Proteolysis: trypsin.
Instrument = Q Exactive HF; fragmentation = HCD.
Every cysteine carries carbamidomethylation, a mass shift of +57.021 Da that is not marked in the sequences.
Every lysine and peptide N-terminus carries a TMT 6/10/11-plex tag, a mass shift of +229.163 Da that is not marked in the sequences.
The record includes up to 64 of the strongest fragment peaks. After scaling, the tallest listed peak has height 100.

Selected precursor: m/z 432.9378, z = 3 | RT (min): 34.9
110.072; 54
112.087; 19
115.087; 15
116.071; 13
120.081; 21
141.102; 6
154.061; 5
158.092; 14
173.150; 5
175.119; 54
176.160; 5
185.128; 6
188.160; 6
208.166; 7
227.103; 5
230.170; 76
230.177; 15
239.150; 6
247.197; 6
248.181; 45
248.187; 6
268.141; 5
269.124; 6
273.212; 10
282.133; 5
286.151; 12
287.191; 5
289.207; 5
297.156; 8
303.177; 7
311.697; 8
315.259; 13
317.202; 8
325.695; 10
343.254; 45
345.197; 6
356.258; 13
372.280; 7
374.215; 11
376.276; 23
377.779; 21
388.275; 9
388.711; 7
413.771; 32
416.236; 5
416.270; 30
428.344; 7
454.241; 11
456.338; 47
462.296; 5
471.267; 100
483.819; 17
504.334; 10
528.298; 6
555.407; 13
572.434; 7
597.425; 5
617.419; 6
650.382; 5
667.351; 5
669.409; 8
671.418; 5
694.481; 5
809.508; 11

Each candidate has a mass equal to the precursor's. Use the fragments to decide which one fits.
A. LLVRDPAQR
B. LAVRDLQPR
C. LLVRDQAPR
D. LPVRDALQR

A (LLVRDPAQR).

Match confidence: 99%
Assignments: 112.087: R-NH3 immonium; 158.092: y1-NH3; 175.119: y1; 230.170: cleaved tag; 286.151: y2-NH3; 297.156: internal PAQ; 303.177: y2; 315.259: a1; 343.254: b1; 356.258: b4^2+; 374.215: y3; 413.771: b5^2+; 428.344: a2; 454.241: y4-NH3; 456.338: b2; 462.296: b6^2+; 471.267: y4; 555.407: b3; 694.481: b4-NH3; 809.508: b5-NH3